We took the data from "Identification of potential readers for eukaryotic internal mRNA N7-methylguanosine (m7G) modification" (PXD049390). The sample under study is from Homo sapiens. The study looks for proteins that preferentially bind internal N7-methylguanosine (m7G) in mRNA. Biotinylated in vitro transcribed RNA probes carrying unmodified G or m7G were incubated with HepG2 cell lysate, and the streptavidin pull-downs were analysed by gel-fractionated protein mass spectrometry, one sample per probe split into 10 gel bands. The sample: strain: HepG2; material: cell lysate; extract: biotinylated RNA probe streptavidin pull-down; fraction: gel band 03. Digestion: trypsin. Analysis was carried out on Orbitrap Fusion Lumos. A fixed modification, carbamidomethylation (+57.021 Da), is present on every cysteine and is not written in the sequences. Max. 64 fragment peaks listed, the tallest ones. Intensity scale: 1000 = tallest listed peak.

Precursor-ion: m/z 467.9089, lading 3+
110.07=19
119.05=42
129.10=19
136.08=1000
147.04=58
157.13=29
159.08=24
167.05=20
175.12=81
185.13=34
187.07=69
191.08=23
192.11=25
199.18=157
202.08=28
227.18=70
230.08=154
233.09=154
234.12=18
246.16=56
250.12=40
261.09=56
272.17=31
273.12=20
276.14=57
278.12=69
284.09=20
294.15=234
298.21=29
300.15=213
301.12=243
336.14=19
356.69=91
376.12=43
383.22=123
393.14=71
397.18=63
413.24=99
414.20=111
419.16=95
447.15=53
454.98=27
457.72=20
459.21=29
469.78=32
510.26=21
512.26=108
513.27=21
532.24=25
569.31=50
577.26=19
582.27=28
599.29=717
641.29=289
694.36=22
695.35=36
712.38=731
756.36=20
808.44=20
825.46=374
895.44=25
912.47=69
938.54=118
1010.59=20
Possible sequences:
1. YNDALIISEHAR: 99%
Modifications: none | Formula: C61H96N18O20 | Monoisotopic mass: 1400.7048 Da | Error: +0.0 ppm | Matched intensity: 78% | Backbone bonds with an ion: 10 of 11
Fragment assignments: 175.12: y1, 246.16: y2, 383.22: y3, 192.11: y3++, 512.26: y4, 599.29: y5, 712.38: y6, 356.69: y6++, 825.46: y7, 413.24: y7++, 938.54: y8, 469.78: y8++, 278.12: b2, 393.14: b3, 577.26: b5, 582.27: y5-NH3, 694.36: y6-H2O, 695.35: y6-NH3, 808.44: y7-NH3, 261.09: b2-NH3, 376.12: b3-NH3, 447.15: b4-NH3, 250.12: a2, 157.13: int. AL-CO, 159.08: int. DA-CO, 185.13: int. AL, 187.07: int. DA, 199.18: int. LI-CO, 202.08: int. ND-CO, 227.18: int. LI, 230.08: int. ND, 298.21: int. ALI, 300.15: int. DAL, 301.12: int. NDA, 414.20: int. NDAL, 110.07: imm. H, 136.08: imm. Y